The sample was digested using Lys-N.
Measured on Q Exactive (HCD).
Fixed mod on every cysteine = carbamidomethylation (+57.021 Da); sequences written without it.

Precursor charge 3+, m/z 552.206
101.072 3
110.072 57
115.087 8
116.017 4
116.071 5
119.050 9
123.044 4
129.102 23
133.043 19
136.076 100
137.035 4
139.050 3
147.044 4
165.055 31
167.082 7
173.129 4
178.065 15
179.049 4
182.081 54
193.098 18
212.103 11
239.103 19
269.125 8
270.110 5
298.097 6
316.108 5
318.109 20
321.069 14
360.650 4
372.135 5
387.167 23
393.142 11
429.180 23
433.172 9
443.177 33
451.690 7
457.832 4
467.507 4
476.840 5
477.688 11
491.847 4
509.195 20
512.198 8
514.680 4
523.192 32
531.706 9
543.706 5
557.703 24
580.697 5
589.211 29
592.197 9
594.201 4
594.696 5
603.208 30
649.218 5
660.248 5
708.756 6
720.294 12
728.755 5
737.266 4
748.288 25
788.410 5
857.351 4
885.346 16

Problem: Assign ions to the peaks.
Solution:
| m/z | ion |
|---|---|
| 182.08 | y(1) |
| 239.10 | y(2) |
| 321.07 | b(2) |
| 592.20 | b(4) |
| 649.22 | b(5) |
| 748.29 | b(6) |
| 885.35 | b(7) |
| 443.18 | b(7)(2+) |
| 523.19 | b(8)(2+) |
| 603.21 | b(9)(2+) |
| 708.76 | b(11)(2+) |
| 737.27 | b(12)(2+) |
| 433.17 | y(4)-NH3 |
| 316.11 | b(5)-H2O(2+) |
| 514.68 | b(8)-NH3(2+) |
| 594.20 | b(9)-H2O(2+) |
| 594.70 | b(9)-NH3(2+) |
| 728.76 | b(12)-NH3(2+) |
| 133.04 | a(1) |
| 720.29 | a(6) |
| 857.35 | a(7) |
| 212.10 | int(PN) |
| 269.13 | int(PNG) |
| 298.10 | int(HC) |
| 372.14 | int(CPN) |
| 110.07 | imm(H) |
| 136.08 | imm(Y) |

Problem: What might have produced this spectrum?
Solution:
- CCRDGVHCCPNGY (confidence 0.99)

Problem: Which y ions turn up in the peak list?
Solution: y1 and y2.